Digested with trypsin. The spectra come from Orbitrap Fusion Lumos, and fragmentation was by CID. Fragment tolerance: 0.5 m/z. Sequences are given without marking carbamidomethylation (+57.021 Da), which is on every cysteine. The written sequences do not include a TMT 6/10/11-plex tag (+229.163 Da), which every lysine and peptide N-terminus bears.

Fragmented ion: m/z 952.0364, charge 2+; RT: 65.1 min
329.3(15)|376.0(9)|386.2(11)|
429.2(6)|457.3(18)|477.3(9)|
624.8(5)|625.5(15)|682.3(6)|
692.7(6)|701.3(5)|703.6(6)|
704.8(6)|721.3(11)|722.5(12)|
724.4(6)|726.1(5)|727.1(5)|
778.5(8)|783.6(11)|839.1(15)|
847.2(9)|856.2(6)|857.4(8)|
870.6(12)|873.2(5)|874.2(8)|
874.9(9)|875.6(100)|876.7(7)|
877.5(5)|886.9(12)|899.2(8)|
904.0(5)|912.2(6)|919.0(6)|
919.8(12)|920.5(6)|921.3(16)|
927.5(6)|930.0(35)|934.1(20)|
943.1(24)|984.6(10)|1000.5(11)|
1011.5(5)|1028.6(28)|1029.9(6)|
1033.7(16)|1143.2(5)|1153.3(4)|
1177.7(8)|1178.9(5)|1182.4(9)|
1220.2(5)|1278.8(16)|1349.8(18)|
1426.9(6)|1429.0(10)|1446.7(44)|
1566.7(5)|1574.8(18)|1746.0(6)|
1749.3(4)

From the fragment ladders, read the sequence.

A precursor at m/z 952.0364 with charge 2+ means a neutral mass of 1902.058 Da.

y series from the C-terminal end, starting value H2O + H+ (19.018):
y1 376.0: +357.0 = K(+229.16)
y2 477.3: +101.3 = T
y4 721.3: +244.0 = tentatively D + E, or F + P, or L/I + M, or M(+15.99) + P, order unknown
y5 778.5: +57.2 = G
y6 875.6: +97.1 = P
y8 1033.7: +158.1 = tentatively A + S, or G + T, order unknown
y10 1177.7: +144.0 = tentatively G + S, order unknown
y11 1278.8: +101.1 = T
y12 1349.8: +71.0 = A
y13 1446.7: +96.9 = P
y 1574.8: +128.1 = tentatively Q, or A + G, order unknown
Last y -> MH+ (whole peptide): 328.3 = V with the terminal +229.16

b series, N-terminal end first, starting from the mass of a proton (1.007):
b1 329.3: +328.3 = V with the terminal +229.16
b2 386.2: +56.9 = G
b3 457.3: +71.1 = A
b5 625.5: +168.2 = tentatively A + P, order unknown
b7 783.6: +158.1 = tentatively A + S, or G + T, order unknown
b8 870.6: +87.0 = S
b9 927.5: +56.9 = G
b10 1028.6: +101.1 = T
b 1426.9: +398.3 = an unassigned stretch
(MH+ - H2O) less the final b ion: 458.2 = tentatively K(+229.16) + T, order unknown

b 783.6 plus y 1177.7 differs from the neutral mass plus two protons by 57.2 = G

What the steps support is VGAPATGSGTPG[244.0 Da]TK; they leave the rest open.

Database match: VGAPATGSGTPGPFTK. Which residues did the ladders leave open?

Gap 244.0 -> PF (244.121)
Peptide mass: 1902.062 Da (calculated).

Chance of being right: 99%
Identified fragments: 376.0 y1; 477.3 y2; 721.3 y4; 778.5 y5; 875.6 y6; 1033.7 y8; 1177.7 y10; 1278.8 y11; 1349.8 y12; 1446.7 y13; 1574.8 y15; 329.3 b1; 386.2 b2; 457.3 b3; 625.5 b5; 783.6 b7; 870.6 b8; 927.5 b9; 1028.6 b10; 1426.9 b14; 703.6 y4-H2O; 857.4 y6-H2O; 429.2 a3; 943.1 precursor-H2O^2+; 876.7 y6 13C